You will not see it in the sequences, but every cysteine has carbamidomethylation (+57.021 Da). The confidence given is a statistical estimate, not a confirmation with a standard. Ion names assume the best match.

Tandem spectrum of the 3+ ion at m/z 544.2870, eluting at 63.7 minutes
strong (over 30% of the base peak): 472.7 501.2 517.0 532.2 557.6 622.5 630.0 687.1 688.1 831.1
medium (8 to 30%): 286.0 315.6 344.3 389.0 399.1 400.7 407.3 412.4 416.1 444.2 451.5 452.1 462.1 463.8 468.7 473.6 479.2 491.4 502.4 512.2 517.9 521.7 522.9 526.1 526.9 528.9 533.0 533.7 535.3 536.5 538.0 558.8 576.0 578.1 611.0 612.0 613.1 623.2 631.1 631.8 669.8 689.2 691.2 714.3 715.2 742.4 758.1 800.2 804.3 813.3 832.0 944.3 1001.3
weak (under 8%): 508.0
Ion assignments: 389.0 [y4 or b3] | 400.7 [y8^2] | 416.1 [b7^2] | 472.7 [b8^2] | 501.2 [b9^2] | 517.0 [y5] | 557.6 [b10^2 or y11^2] | 630.0 [y6] | 687.1 [y7 or y13^2] | 714.3 [b13^2] | 800.2 [y8] | 831.1 [b7] | 944.3 [b8] | 1001.3 [b9]
Match: QEMELSLIGLQNAGK
Reliability: near certain
Mods: none | Formula: C69H119N19O24S | Error: -0.3 ppm | Backbone bonds with an ion: 5 of 14 | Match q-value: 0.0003 | Precursor neutral mass: 1629.839 Da

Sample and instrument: The protease here was trypsin. Fragmentation mode: CID. Low-resolution MS/MS; allow 0.5 m/z on fragment masses.